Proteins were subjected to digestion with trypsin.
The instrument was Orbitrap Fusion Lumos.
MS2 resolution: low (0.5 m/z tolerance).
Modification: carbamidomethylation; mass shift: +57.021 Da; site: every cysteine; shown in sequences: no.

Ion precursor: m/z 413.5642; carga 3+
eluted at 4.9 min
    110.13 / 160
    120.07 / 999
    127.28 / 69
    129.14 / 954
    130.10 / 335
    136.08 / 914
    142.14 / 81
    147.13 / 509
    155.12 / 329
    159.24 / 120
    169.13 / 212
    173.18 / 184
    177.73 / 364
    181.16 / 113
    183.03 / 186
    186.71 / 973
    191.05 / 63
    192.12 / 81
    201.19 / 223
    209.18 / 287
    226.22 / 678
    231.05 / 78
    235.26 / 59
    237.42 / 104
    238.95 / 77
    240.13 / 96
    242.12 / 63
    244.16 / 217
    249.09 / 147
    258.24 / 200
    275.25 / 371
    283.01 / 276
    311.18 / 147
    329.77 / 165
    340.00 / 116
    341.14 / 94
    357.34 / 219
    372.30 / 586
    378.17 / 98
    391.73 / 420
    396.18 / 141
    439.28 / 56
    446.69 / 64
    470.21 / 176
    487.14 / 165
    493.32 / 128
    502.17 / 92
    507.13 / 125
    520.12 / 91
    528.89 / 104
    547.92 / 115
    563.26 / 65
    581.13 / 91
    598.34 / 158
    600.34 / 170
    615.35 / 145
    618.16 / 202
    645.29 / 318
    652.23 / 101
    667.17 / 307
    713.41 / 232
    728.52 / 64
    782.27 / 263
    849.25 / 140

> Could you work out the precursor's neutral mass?
From (m/z − 1.00728) × 3 we get 1237.671 Da.

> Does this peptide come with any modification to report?
Nope.

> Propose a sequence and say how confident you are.
#1 EAFYIKDPKK (almost certain)

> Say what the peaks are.
120.07 is imm F, 129.14 is y1-H2O, 136.08 is imm Y, 147.13 is y1, 173.18 is a2, 183.03 is b2-H2O, 186.71 is y3^2, 201.19 is b2, 258.24 is y2-NH3, 275.25 is y2, 372.30 is y3, 446.69 is y7^2, 470.21 is y4-NH3, 487.14 is y4, 493.32 is b4-H2O, 520.12 is y8^2, 615.35 is y5, 728.52 is y6

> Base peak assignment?
Ion: imm F. m/z: 120.07. Corresponds to the immonium ion of phenylalanine.

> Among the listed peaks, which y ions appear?
y1, y2, y3, y4, y5, y6, y7 and y8.